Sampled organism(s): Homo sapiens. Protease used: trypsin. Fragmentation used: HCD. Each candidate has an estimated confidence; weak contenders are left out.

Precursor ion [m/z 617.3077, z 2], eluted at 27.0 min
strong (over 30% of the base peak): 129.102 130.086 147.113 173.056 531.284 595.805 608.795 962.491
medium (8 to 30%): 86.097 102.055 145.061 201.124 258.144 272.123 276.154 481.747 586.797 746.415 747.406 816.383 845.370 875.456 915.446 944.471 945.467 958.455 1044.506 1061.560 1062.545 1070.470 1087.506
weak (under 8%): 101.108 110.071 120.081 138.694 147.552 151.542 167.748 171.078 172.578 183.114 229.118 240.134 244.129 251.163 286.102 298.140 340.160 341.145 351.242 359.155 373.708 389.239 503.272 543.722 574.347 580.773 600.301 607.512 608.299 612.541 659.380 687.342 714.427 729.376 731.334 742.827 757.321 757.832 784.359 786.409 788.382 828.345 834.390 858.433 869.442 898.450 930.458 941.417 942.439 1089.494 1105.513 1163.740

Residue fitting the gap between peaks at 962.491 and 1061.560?
The gap is 99.069, which matches valine (V), residue mass 99.068.

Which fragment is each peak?
- 147.11: y1
- 276.15: y2
- 389.24: y3
- 659.38: y5
- 746.42: y6
- 373.71: y6²⁺
- 875.46: y7
- 962.49: y8
- 481.75: y8²⁺
- 1061.56: y9
- 531.28: y9²⁺
- 173.06: b1
- 272.12: b2
- 359.16: b3
- 731.33: b6
- 845.37: b7
- 958.46: b8
- 1087.51: b9
- 129.10: y1-H2O
- 130.09: y1-NH3
- 258.14: y2-H2O
- 729.38: y6-NH3
- 858.43: y7-NH3
- 944.47: y8-H2O
- 945.47: y8-NH3
- 341.15: b3-H2O
- 828.35: b7-NH3
- 941.42: b8-NH3
- 1070.47: b9-NH3
- 145.06: a1
- 244.13: a2
- 930.46: a8
- 608.30: prec-H2O²⁺
- 608.80: prec-NH3²⁺
- 86.10: immonium L/I
- 101.11: immonium K
- 102.06: immonium E

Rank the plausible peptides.
[Carbamyl]-EVSESRNLEK [99%]

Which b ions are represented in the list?
b1, b2, b3, b6, b7, b8 and b9.

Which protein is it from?
BRCA1-A complex subunit RAP80 (UIMC1, Q96RL1), residues 10 to 19.